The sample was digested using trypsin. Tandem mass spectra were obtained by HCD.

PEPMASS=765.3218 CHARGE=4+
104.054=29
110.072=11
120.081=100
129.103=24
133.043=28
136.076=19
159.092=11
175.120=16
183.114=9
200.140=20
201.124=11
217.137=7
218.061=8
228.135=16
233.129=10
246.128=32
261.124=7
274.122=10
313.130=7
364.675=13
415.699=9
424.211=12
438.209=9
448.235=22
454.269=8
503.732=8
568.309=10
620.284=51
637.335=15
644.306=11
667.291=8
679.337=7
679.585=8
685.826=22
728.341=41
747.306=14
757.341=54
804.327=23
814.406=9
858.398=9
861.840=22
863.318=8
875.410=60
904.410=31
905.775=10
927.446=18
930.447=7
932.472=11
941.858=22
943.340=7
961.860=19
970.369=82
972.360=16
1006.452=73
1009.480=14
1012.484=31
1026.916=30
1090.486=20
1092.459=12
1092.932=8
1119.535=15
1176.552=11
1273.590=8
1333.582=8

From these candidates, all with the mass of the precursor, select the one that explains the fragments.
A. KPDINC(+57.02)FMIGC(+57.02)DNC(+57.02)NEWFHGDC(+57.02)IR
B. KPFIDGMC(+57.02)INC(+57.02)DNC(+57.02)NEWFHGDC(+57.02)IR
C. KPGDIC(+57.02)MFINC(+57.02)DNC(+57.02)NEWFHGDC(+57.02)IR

The answer is A.

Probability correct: 99%
Assigned peaks:
Imm-M 104.054
Imm-H 110.072
Imm-F 120.081
Imm-C(cam) 133.043
Imm-W 159.092
y1 175.120
int IN-CO 200.140
int GC(+57.02) 218.061
int IN 228.135
int C(+57.02)I-CO 246.128
int C(+57.02)I 274.122
b6^2+ 364.675
b7^2+ 438.209
y3 448.235
b4 454.269
b8^2+ 503.732
b5 568.309
y5 620.284
y10^2+ 667.291
b6 728.341
y11^2+ 747.306
y6 757.341
y12^2+ 804.327
y13^2+ 861.840
b7 875.410
y7 904.410
y14^2+ 941.858
y15-NH3^2+ 961.860
y15^2+ 970.369
b8 1006.452
y16^2+ 1026.916
y8 1090.486
b9 1119.535
b10 1176.552
y10 1333.582